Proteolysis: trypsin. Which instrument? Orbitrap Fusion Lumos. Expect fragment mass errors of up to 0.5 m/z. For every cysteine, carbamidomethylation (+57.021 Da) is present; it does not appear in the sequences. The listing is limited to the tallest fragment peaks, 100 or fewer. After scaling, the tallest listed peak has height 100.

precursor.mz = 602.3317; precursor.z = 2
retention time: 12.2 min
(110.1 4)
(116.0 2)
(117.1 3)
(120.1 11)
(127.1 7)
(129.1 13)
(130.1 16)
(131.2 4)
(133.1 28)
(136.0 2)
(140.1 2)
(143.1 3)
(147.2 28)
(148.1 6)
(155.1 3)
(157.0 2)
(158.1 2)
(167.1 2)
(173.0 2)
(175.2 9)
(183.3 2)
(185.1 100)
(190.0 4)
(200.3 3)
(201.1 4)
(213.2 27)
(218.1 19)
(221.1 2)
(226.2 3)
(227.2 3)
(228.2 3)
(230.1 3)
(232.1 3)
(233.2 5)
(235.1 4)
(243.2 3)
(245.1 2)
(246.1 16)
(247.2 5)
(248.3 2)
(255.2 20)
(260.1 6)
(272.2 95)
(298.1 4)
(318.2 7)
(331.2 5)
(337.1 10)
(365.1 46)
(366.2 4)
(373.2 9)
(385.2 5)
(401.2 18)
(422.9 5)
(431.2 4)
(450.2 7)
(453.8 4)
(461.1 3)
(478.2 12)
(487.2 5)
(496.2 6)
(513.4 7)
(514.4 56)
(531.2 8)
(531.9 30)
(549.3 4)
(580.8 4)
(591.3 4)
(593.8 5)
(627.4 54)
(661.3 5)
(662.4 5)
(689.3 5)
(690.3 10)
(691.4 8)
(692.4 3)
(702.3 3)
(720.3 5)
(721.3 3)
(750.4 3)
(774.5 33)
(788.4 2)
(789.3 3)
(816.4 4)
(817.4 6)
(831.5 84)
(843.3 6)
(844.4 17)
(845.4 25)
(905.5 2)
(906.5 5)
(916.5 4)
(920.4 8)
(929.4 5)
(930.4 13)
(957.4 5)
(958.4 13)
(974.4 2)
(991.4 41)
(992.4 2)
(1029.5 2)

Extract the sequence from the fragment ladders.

Neutral mass 1202.649 Da (precursor m/z 602.3317, 2+).

Starting from water plus a proton (19.018), the y series reads from the C-terminus:
y1 175.2: +156.2 = R
y2 272.2: +97.0 = P
y3 401.2: +129.0 = E
y4 514.4: +113.2 = L/I
y5 627.4: +113.0 = L/I
y6 774.5: +147.1 = F
y7 831.5: +57.0 = G
y8 991.4: +159.9 = C(+57.02)
What is left from the last y ion to MH+: 212.3 = possibly D + P, or L/I + V (order not shown)

From a start of one proton (1.007), the b ions read from the N-terminal end:
b2 213.2: +212.2 = possibly D + P, or L/I + V (order not shown)
b3 373.2: +160.0 = C(+57.02)
b(n) 690.3: +317.1 = possibly M + W (order not shown)
b(n) 1029.5: +339.2 = a gap, left open
Remaining mass between the last b ion and MH+ - H2O: 156.1 = R

Sequence with mass gaps: <gap 212.2>CGFLLEPR. Any L could be I.

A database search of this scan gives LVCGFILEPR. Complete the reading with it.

LV weighs 212.152, for the gap of 212.2.
Whole peptide: calculated 1202.648 Da, measured 1202.649.

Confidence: secure
Fragment ions: 185.1 a2, 272.2 y2, 831.5 y7, 514.4 y4, 627.4 y5, 991.4 y8, 774.5 y6, 213.2 b2, 255.2 y2-NH3, 401.2 y3, 120.1 F immonium, 690.3 b6, 373.2 b3, 175.2 y1, 549.3 a5, 1029.5 b9, 992.4 y8 iso1, 158.1 y1-NH3